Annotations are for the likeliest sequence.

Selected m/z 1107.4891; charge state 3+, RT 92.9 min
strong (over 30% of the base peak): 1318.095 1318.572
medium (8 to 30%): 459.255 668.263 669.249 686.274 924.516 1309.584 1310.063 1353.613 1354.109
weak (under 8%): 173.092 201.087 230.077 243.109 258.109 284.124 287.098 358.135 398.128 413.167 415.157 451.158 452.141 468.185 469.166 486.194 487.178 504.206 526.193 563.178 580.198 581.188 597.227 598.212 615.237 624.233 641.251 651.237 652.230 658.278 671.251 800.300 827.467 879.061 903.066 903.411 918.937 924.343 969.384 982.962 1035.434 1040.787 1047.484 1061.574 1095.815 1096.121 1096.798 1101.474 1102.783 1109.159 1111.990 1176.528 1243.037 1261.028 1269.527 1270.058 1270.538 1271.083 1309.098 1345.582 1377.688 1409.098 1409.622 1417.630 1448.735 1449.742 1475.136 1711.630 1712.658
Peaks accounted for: 459.255 y4, 827.467 y8, 924.516 y9, 1061.574 y10, 1448.735 y14, 982.962 y18^2+, 1047.484 y19^2+, 1176.528 y21^2+, 1318.095 y24^2+, 1353.613 y25^2+, 1417.630 y26^2+, 1475.136 y27^2+, 1040.787 y29^3+, 201.087 b2, 258.109 b3, 487.178 b5, 615.237 b6, 686.274 b7, 969.384 b10, 1261.028 y23-NH3^2+, 1309.098 y24-H2O^2+, 1309.584 y24-NH3^2+, 469.166 b5-H2O, 597.227 b6-H2O, 598.212 b6-NH3, 668.263 b7-H2O, 669.249 b7-NH3, 173.092 a2, 658.278 a7, 1101.474 precursor-H2O^3+, 230.077 int NN(deam), 284.124 int PGE, 287.098 int GNN(deam), 358.135 int NN(deam)Q, 413.167 int PGEE, 415.157 int GNN(deam)Q, 671.251 int PGEEEE, 1354.109 y25^2+ isotope, 1449.742 y14 isotope
Sequences that fit: {"AEGNN(deam)QAPGEEEEEEEEATNTHPPASLPSQK": "55%", "AEGNNQ(deam)APGEEEEEEEEATNTHPPASLPSQK": "25%", "AEGN(deam)NQAPGEEEEEEEEATNTHPPASLPSQK": "15%"}
The peaks do not settle the modification site.
Source protein: Chromogranin-A (CHGA, P10645)

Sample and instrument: Taxonomy: Homo sapiens. The sample: material: FFPE prostate tissue; extract: whole cell protein extract; method: super-SILAC spike-in, SAX fractionation, Q Exactive. The proteins underwent trypsin digestion. The spectra were recorded with HCD fragmentation.